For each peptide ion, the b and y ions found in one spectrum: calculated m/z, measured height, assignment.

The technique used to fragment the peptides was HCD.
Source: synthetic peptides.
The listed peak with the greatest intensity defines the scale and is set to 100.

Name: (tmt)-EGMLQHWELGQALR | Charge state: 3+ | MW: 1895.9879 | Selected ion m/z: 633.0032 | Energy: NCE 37
Peak m/z,Relative intensity,label
175.119,22.0,y1
288.203,3.0,y2
359.213,4.0,b1
359.240,2.0,y3
416.234,11.0,b2
463.242,21.0,b6++
487.299,3.0,y4
544.320,28.0,y5
547.275,64.0,b3
555.296,8.0,y9++
556.281,10.0,b7++
620.803,15.0,b8++
657.404,44.0,y6
660.359,53.0,b4
705.856,5.0,b10++
769.898,3.0,y13++
786.447,68.0,y7
788.417,100.0,b5
925.476,11.0,b6
972.526,67.0,y8
1109.585,15.0,y9
1111.556,2.0,b7
1237.644,2.0,y10
END

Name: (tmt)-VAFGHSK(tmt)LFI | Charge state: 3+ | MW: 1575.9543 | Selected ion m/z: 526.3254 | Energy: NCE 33
Peak m/z,Relative intensity,label
279.170,11.1,y2
329.239,7.4,b1
371.216,74.1,b5++
400.276,14.8,b2
414.732,66.7,b6++
487.305,18.5,y6++
515.816,3.7,y7++
547.344,14.8,b3
593.361,29.6,b7++
604.366,100.0,b4
624.869,3.7,y9++
649.903,18.5,b8++
723.437,7.4,b9++
741.424,3.7,b5
749.512,18.5,y4
836.544,48.1,y5
END

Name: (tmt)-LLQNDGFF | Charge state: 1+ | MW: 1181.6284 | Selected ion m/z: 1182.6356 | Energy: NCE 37
Peak m/z,Relative intensity,label
343.254,100.0,b1
456.338,54.0,b2
584.397,31.0,b3
698.440,12.0,b4
813.467,37.0,b5
870.488,14.0,b6
1017.557,4.0,b7
END

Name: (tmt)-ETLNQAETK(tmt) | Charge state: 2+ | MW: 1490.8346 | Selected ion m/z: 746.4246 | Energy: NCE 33
Peak m/z,Relative intensity,label
359.213,100.0,b1
376.276,71.0,y1
460.260,65.0,b2
477.323,76.0,y2
573.345,41.0,b3
606.366,35.0,y3
677.403,60.0,y4
687.387,80.0,b4
805.462,30.0,y5
815.446,34.0,b5
886.483,31.0,b6
919.505,79.0,y6
1015.526,36.0,b7
1116.573,24.0,b8
1133.636,31.0,y8
END

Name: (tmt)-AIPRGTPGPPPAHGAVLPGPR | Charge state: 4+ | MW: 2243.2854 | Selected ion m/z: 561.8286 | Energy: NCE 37
Peak m/z,Relative intensity,label
175.119,4.0,y1
272.172,2.0,y2
301.207,5.0,b1
329.193,2.0,y3
334.226,2.0,b4++
413.261,7.0,b6++
414.291,7.0,b2
426.246,22.0,y4
452.262,5.0,y9++
490.298,100.0,b8++
493.619,5.0,b13+++
512.626,12.0,b14+++
536.307,4.0,y11++
538.824,25.0,b9++
539.330,18.0,y5
584.833,2.0,y12++
587.351,27.0,b10++
635.877,12.0,b11++
638.398,9.0,y6
671.396,40.0,b12++
709.436,10.0,y7
766.457,41.0,y8
825.514,2.0,b6
903.516,6.0,y9
974.553,5.0,y10
979.589,6.0,b8
1071.606,7.0,y11
1168.659,3.0,y12
END

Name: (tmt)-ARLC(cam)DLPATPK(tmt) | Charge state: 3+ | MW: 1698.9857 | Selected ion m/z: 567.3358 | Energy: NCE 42
Peak m/z,Relative intensity,label
229.158,5.0,b2++
237.168,9.0,y2++
285.700,1.0,b3++
301.207,1.0,b1
365.715,4.0,b4++
376.276,24.0,y1
423.229,100.0,b5++
457.308,2.0,b2
473.328,67.0,y2
479.771,8.0,b6++
528.297,11.0,b7++
563.816,6.0,b8++
570.393,1.0,b3
574.376,8.0,y3
614.339,1.0,b9++
645.413,6.0,y4
730.423,1.0,b4
742.466,8.0,y5
845.450,18.0,b5
855.550,2.0,y6
958.534,3.0,b6
1126.624,1.0,b8
END

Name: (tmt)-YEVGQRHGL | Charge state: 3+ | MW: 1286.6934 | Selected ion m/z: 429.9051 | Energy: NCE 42
Peak m/z,Relative intensity,label
132.102,20.0,y1
189.123,9.0,y2
326.182,21.0,y3
334.185,1.0,y6++
393.234,100.0,b1
448.241,1.0,y8++
481.766,9.0,b6++
482.283,10.0,y4
522.276,99.0,b2
610.342,5.0,y5
621.345,9.0,b3
667.363,22.0,y6
678.366,7.0,b4
766.432,3.0,y7
806.425,4.0,b5
895.474,1.0,y8
END

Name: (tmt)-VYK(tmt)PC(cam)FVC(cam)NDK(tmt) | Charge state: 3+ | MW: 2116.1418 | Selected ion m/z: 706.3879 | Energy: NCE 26
Peak m/z,Relative intensity,label
329.239,25.0,b1
376.276,53.0,y1
425.284,44.0,b3++
491.303,7.0,y2
492.302,6.0,b2
553.825,12.0,b5++
605.346,12.0,y3
627.359,32.0,b6++
634.802,11.0,y8++
676.894,68.0,b7++
756.909,20.0,b8++
765.376,36.0,y4
813.431,10.0,y9++
813.930,20.0,b9++
849.560,10.0,b3
864.445,15.0,y5
871.444,100.0,b10++
894.963,50.0,y10++
1011.513,7.0,y6
1268.596,26.0,y8
END

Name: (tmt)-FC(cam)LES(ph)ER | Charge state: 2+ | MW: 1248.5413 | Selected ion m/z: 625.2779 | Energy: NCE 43
Peak m/z,Relative intensity,label
175.119,100.0,y1
304.162,21.0,y2
377.239,43.0,b1
537.269,84.0,b2
650.353,24.0,b3
779.396,10.0,b4
END